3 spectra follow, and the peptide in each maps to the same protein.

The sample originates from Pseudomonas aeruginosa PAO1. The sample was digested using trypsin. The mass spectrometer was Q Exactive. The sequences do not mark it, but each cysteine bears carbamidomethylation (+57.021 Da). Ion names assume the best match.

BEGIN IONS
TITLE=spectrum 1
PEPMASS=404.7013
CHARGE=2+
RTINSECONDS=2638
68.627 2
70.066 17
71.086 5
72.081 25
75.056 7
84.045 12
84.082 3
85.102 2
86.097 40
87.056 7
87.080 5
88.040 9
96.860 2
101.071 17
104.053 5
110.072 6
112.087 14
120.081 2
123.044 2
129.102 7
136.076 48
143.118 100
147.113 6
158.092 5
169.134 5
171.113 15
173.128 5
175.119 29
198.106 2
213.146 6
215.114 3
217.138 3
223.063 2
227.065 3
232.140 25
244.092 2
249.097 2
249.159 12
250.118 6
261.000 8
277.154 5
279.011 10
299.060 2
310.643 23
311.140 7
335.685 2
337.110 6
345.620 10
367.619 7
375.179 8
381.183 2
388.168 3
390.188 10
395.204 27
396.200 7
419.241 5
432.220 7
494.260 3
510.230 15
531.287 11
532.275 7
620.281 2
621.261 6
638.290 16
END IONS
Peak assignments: 143.118 is a2 | 136.076 is Imm-Y | 86.097 is Imm-L/I | 175.119 is y1 | 395.204 is y3 | 232.140 is y2 | 310.643 is y5-H2O++ | 101.071 is Imm-Q | 638.290 is y5 | 510.230 is y4 | 171.113 is b2 | 112.087 is Imm-R-NH3 | 84.045 is Imm-Q-NH3 | 88.040 is Imm-D | 621.261 is y5-NH3 | 158.092 is y1-NH3 | 215.114 is y2-NH3 | 620.281 is y5-H2O | 244.092 is internal-QD
Peptide matches:
- GIQDYGR [99%]

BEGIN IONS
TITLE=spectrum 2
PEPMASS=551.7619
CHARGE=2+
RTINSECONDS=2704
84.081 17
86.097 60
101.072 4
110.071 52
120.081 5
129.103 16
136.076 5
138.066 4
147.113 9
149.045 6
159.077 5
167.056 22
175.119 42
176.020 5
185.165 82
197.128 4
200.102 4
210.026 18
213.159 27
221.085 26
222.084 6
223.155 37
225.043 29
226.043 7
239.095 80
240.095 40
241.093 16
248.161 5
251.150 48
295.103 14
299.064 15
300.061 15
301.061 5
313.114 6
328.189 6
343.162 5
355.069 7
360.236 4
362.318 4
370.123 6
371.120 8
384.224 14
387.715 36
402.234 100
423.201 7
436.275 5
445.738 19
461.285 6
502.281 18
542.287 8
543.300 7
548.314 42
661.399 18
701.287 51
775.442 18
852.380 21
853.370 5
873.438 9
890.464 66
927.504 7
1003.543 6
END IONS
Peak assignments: 402.234 is y4 | 86.097 is Imm-L/I | 110.071 is Imm-H | 701.287 is b6 | 251.150 is b2 | 223.155 is a2 | 852.380 is y8 | 84.081 is Imm-K-NH3 | 129.103 is y1-H2O | 384.224 is y4-H2O | 147.113 is y1 | 423.201 is b4 | 248.161 is y2 | 136.076 is Imm-Y
Peptide matches:
- HLGDYDPGTK [99%]
Another precursor seems to contribute: VLDNLSTGKR, 2+, precursor 551.82. Ions: 175.119 is y1 | 213.159 is b2 | 328.189 is b3 | 360.236 is y3 | 461.285 is y4 | 548.314 is y5 | 661.399 is y6 | 775.442 is y7 | 890.464 is y8

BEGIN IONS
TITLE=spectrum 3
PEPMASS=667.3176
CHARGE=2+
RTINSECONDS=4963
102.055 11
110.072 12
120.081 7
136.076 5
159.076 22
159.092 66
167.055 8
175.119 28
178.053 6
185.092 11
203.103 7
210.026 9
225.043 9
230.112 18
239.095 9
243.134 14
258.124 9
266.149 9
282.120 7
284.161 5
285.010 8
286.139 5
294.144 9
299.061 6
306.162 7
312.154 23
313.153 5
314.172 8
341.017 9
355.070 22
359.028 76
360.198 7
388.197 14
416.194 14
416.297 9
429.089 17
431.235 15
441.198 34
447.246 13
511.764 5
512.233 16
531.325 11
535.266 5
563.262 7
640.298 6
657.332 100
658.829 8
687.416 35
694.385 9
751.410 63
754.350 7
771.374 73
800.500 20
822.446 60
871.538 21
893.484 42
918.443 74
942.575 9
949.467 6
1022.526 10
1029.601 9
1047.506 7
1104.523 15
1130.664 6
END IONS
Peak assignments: 657.332 is y6 | 918.443 is y8 | 771.374 is y7 | 159.092 is Imm-W | 175.119 is y1 | 159.076 is b2 | 230.112 is b3 | 431.235 is y4 | 1104.523 is y9 | 388.197 is a4 | 416.194 is b4 | 102.055 is Imm-E | 754.350 is y7-NH3 | 360.198 is y3 | 120.081 is Imm-F | 563.262 is b5 | 640.298 is y6-NH3 | 535.266 is a5
Peptide matches:
- TGAWFNPEAGQR [99%]

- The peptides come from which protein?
  Heme uptake outer membrane receptor HasR (hasR, Q9HYJ7).

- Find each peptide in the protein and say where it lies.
  GIQDYGR (198-204), HLGDYDPGTK (317-326), TGAWFNPEAGQR (334-345).

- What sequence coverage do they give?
  The peptides cover 29 of the 891 residues, i.e. 3%.